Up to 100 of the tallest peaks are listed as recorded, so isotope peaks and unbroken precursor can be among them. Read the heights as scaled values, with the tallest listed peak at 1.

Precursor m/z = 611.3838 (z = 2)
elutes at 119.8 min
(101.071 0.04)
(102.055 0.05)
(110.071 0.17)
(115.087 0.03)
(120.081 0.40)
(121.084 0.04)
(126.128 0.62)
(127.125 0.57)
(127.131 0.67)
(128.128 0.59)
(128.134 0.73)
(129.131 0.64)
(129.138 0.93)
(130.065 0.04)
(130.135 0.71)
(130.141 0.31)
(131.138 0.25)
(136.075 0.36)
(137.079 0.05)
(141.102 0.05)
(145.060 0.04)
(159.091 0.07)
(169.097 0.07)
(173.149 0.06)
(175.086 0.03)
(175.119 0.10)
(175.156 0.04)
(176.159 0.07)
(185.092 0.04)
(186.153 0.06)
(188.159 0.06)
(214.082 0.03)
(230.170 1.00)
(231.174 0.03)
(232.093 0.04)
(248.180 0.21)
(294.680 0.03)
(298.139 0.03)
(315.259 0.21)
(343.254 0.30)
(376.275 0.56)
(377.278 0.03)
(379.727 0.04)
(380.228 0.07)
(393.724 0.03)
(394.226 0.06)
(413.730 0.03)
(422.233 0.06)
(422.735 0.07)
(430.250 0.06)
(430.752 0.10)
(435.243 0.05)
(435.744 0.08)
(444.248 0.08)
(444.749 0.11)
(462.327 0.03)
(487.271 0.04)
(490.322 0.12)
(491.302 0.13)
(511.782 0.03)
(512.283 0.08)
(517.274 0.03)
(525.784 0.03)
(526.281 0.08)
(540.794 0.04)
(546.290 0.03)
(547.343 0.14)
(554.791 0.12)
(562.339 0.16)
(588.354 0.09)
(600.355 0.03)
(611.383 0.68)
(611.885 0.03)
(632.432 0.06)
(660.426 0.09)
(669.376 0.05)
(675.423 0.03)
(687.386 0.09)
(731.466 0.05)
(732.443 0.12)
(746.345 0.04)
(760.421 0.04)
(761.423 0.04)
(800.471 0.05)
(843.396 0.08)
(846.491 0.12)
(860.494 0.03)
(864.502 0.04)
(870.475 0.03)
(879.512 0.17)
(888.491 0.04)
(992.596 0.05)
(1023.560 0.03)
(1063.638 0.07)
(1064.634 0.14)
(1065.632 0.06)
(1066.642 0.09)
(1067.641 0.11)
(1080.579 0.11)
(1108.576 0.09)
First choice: [TMT6plex]-LFGIADK[TMT6plex] 99%
Modified residues: a TMT 6/10/11-plex tag on the N-terminus and a TMT 6/10/11-plex tag on K7 | Chemical formula: C52[13C]8H98N10[15N]2O14 | Precursor error: -0.3 ppm | Bond coverage: 6 of 6 | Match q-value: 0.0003 | Protein match: Histidine--tRNA ligase, mitochondrial (Hars2, Q99KK9) | Location: 311-317 | Organism: Mus musculus | Observed mass: 1220.753 Da | Order taken from the database: none
Peak labels: 120.081 [imm(F)] | 121.084 [imm(F) 13C] | 126.128 [reporter] | 127.125 [reporter] | 127.131 [reporter] | 128.128 [reporter] | 128.134 [reporter] | 129.131 [reporter] | 129.138 [reporter] | 130.135 [reporter] | 130.141 [reporter] | 131.138 [reporter] | 230.170 [tag ion] | 231.174 [tag ion 13C] | 315.259 [a1] | 343.254 [b1] | 376.275 [y1] | 377.278 [y1 13C] | 462.327 [a2] | 490.322 [b2] | 491.302 [y2] | 547.343 [b3] | 562.339 [y3] | 611.383 [precursor++] | 611.885 [precursor++ 13C] | 632.432 [a4] | 660.426 [b4] | 675.423 [y4] | 731.466 [b5] | 732.443 [y5] | 846.491 [b6] | 879.512 [y6]

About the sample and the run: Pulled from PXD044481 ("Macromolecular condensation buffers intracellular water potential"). Species: Mus musculus. The sample: material: primary lung fibroblasts; tmt channels: control, hypoosmotic, hyperosmotic, low temperature, high temperature (duplicates) mixed in one run. The proteins underwent trypsin digestion. The mass spectrometer used was Q Exactive, with HCD as the fragmentation method.